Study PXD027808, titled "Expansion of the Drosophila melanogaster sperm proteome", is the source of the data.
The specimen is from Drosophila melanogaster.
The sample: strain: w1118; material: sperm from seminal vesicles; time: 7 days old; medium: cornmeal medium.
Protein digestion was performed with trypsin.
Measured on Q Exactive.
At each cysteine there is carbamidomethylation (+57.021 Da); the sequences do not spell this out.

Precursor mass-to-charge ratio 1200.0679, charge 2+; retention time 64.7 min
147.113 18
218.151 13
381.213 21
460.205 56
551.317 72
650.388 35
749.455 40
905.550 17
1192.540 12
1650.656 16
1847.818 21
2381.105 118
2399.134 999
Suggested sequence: KSEDGSCNTCNLQGVVVGLYAK - very likely, 90%
Modified residues: only the fixed ones
Formula: C99H163N29O36S2
Calculated monoisotopic mass: 2398.1257 Da
Precursor error: -1.9 ppm
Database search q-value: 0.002
From protein: Cytosol aminopeptidase (S-Lap8, Q7K5K9)
Position in protein: 38-59
Taxon: Drosophila melanogaster
Precursor neutral mass: 2398.121 Da
Peptide ends: one end was not made by the enzyme
Annotation: 147.113: y1, 218.151: y2, 381.213: y3, 551.317: y5, 650.388: y6, 749.455: y7, 905.550: y9, 460.205: b4, 2399.134: precursor